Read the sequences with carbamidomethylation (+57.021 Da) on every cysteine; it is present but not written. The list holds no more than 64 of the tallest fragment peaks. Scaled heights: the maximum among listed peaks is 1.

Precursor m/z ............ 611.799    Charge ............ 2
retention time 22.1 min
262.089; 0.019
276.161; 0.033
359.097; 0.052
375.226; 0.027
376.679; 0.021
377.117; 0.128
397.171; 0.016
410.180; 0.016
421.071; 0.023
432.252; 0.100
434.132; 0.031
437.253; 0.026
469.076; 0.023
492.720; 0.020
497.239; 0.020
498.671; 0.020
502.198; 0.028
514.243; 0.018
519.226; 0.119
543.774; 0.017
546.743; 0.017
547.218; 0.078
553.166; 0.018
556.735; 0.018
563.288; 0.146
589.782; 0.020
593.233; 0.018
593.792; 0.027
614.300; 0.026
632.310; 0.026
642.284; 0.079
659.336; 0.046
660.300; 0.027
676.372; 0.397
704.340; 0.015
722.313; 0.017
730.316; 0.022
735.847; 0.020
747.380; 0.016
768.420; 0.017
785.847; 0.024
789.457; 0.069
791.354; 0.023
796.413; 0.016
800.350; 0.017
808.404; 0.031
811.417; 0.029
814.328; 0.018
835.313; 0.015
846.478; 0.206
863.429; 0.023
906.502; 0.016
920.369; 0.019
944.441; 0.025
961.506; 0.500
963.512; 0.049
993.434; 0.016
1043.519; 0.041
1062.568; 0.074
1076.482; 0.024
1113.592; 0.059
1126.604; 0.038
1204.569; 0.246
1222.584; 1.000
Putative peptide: CTDGIIMGVEK
Estimated probability: 99%
Competing matches: none in contention
Formula: C50H87N13O18S2
Matched intensity: 72%
Bond coverage: 9 of 10
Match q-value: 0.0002
Measured neutral mass: 1221.583 Da
Order not shown by the fragments: V9-E10
What each peak is:
262.089; 0.019 (b2)
276.161; 0.033 (unassigned)
359.097; 0.052 (b3-H2O)
375.226; 0.027 (y3)
376.679; 0.021 (unassigned)
377.117; 0.128 (b3)
397.171; 0.016 (unassigned)
410.180; 0.016 (unassigned)
421.071; 0.023 (unassigned)
432.252; 0.100 (y4)
434.132; 0.031 (b4)
437.253; 0.026 (unassigned)
469.076; 0.023 (unassigned)
492.720; 0.020 (unassigned)
497.239; 0.020 (unassigned)
498.671; 0.020 (unassigned)
502.198; 0.028 (unassigned)
514.243; 0.018 (unassigned)
519.226; 0.119 (a5)
543.774; 0.017 (unassigned)
546.743; 0.017 (unassigned)
547.218; 0.078 (b5)
553.166; 0.018 (unassigned)
556.735; 0.018 (unassigned)
563.288; 0.146 (y5)
589.782; 0.020 (unassigned)
593.233; 0.018 (unassigned)
593.792; 0.027 (unassigned)
614.300; 0.026 (unassigned)
632.310; 0.026 (a6)
642.284; 0.079 (b6-H2O)
659.336; 0.046 (y6-NH3)
660.300; 0.027 (b6)
676.372; 0.397 (y6)
704.340; 0.015 (unassigned)
722.313; 0.017 (unassigned)
730.316; 0.022 (unassigned)
735.847; 0.020 (unassigned)
747.380; 0.016 (unassigned)
768.420; 0.017 (unassigned)
785.847; 0.024 (unassigned)
789.457; 0.069 (y7)
791.354; 0.023 (b7)
796.413; 0.016 (unassigned)
800.350; 0.017 (unassigned)
808.404; 0.031 (unassigned)
811.417; 0.029 (unassigned)
814.328; 0.018 (unassigned)
835.313; 0.015 (unassigned)
846.478; 0.206 (y8)
863.429; 0.023 (unassigned)
906.502; 0.016 (unassigned)
920.369; 0.019 (unassigned)
944.441; 0.025 (unassigned)
961.506; 0.500 (y9)
963.512; 0.049 (unassigned)
993.434; 0.016 (unassigned)
1043.519; 0.041 (unassigned)
1062.568; 0.074 (y10)
1076.482; 0.024 (b10)
1113.592; 0.059 (unassigned)
1126.604; 0.038 (unassigned)
1204.569; 0.246 (unassigned)
1222.584; 1.000 (precursor)

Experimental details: The sample under study is from Phytophthora nicotianae. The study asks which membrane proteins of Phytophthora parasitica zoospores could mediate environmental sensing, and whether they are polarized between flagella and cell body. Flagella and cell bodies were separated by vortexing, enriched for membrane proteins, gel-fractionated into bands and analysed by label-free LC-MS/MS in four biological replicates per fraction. The sample: material: zoospore flagella membrane fraction; time: zoospore stage; medium: V8 liquid medium, then 2% water agar for 7 days, zoospores released in water; extract: membrane-enriched (Mem-PER), SDS-PAGE gel band in-gel tryptic digest. Protein cleavage by trypsin. Measurements were performed with timsTOF Pro as the instrument.